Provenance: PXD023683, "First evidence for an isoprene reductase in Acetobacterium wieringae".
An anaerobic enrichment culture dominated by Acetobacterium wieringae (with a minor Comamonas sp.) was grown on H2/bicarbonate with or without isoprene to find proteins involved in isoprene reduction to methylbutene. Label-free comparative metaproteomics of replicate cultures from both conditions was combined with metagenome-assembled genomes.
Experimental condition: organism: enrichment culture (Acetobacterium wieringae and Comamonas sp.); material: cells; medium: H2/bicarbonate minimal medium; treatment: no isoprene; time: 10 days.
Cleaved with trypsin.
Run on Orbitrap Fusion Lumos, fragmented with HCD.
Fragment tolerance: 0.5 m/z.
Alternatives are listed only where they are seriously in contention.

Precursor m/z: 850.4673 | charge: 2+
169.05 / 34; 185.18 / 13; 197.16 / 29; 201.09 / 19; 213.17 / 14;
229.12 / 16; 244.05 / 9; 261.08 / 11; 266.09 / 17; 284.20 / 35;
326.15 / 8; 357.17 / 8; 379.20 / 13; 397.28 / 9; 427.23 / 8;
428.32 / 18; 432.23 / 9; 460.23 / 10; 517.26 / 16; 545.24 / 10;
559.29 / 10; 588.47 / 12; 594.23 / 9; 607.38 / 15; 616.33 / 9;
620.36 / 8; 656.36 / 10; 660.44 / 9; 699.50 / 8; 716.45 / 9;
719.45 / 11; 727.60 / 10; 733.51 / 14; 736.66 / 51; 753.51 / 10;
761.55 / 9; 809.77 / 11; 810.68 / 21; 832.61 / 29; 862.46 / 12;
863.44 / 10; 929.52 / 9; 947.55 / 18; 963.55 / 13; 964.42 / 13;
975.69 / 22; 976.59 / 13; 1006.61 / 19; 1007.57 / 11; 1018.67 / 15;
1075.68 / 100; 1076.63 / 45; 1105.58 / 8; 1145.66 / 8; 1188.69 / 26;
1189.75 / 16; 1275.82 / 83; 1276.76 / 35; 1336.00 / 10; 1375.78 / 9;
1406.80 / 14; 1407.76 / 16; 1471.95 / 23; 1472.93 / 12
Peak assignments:
y6 588.47
y7 +M 719.45
y8 +L 832.61
y9 +D 947.55
y10 +A 1018.67
y11 +G 1075.68
y12 +I 1188.69
y13 +S 1275.82
y15 +PV 1471.95
y15^2 736.66
b2 +VE 229.12
b3 +P 326.15
b8 753.51
b6-H2O 607.38
b10-H2O 963.55
a4 397.28
y11 M+1 1076.63
y12 M+1 1189.75
y13 M+1 1276.76
y15 M+1 1472.93
Candidate peptides:
* VEPVSIGADLMAGSLIK (confident, 99%)
PTMs: none | Error: -1.5 ppm | Matched intensity: 48% | Cleavages seen: 10 of 16 | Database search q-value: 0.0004 | Measured neutral mass: 1698.920 Da